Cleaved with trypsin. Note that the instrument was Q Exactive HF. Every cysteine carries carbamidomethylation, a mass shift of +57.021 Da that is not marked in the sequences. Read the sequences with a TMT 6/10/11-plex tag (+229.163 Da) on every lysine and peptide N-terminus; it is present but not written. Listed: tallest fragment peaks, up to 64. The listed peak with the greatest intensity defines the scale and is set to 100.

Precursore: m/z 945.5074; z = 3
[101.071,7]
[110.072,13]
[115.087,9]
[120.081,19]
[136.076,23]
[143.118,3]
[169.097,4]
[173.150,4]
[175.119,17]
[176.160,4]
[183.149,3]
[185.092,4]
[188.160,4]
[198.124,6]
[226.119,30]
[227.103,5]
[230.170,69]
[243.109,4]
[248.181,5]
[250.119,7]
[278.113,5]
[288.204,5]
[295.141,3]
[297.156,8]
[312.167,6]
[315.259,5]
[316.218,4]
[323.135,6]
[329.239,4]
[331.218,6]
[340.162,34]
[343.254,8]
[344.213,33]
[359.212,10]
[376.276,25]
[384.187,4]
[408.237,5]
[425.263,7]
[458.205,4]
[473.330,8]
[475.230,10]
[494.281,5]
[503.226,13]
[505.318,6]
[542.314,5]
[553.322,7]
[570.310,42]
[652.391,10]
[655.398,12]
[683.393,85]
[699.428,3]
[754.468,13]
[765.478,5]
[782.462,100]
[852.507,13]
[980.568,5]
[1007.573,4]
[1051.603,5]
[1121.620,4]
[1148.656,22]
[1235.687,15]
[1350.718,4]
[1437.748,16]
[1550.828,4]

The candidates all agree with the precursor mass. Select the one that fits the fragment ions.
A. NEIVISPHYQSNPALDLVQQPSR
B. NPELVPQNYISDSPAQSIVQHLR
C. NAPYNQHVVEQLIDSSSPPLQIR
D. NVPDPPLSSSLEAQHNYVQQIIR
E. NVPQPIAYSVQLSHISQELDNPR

Which one? B, NPELVPQNYISDSPAQSIVQHLR.

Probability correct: 99%
Interpreted peaks:
- 782.462: b5
- 683.393: b4
- 230.170: intact tag
- 570.310: b3
- 340.162: int PQN
- 344.213: b1
- 226.119: int PQ
- 136.076: immonium Y
- 1148.656: y10
- 175.119: y1
- 1437.748: y13
- 1235.687: y11
- 852.507: y7
- 754.468: a5
- 110.072: immonium H
- 503.226: int PQNY
- 655.398: a4
- 652.391: y5
- 297.156: int PAQ
- 553.322: y4
- 250.119: int NY-CO
- 101.071: immonium Q
- 425.263: y3
- 198.124: int PQ-CO
- 227.103: int PE
- 542.314: a3
- 408.237: y3-NH3
- 980.568: y8
- 288.204: y2
- 765.478: y6
- 1051.603: y9
- 278.113: int NY
- 1350.718: y12
- 169.097: int PA
- 243.109: int QN
- 1121.620: b8
- 384.187: int SPAQ
- 185.092: int SP
- 1550.828: y14
- 316.218: a1
- 1007.573: b7